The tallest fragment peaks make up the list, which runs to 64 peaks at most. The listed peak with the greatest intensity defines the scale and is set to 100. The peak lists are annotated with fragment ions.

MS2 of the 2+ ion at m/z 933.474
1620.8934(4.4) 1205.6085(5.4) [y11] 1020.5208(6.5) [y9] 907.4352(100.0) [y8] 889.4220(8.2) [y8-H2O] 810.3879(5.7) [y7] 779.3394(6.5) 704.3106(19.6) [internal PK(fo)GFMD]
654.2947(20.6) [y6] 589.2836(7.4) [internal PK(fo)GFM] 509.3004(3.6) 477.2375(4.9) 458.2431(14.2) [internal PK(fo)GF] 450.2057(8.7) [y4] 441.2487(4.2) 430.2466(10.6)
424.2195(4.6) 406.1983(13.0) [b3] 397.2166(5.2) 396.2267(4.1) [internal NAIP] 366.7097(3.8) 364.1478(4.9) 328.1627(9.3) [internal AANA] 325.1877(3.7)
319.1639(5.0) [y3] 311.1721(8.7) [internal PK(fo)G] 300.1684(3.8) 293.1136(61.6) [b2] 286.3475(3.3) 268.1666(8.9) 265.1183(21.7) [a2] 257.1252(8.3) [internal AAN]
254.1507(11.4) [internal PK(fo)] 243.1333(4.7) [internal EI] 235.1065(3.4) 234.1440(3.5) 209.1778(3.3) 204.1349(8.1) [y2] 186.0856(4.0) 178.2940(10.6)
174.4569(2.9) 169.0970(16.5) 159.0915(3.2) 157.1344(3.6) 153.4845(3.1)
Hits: {"YEILAANAIPK(fo)GFMDGK": "90%"}
Molecular formula: C85H132N20O25S
Cleavages seen: 10 of 16
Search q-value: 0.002
Order taken from the database: Y1-E2, L4-A6, N7-A8, G12-F13, G16-K17

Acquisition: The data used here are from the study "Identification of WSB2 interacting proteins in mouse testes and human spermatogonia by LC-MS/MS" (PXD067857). Species in the dataset: Homo sapiens and Mus musculus. Sample conditions: material: testis lysate; treatment: anti-WSB2 pull-down. Proteins were subjected to digestion with trypsin. Data were collected on Orbitrap Fusion Lumos. Fragment peaks have been charge-reduced to 1+ wherever their charge could be determined.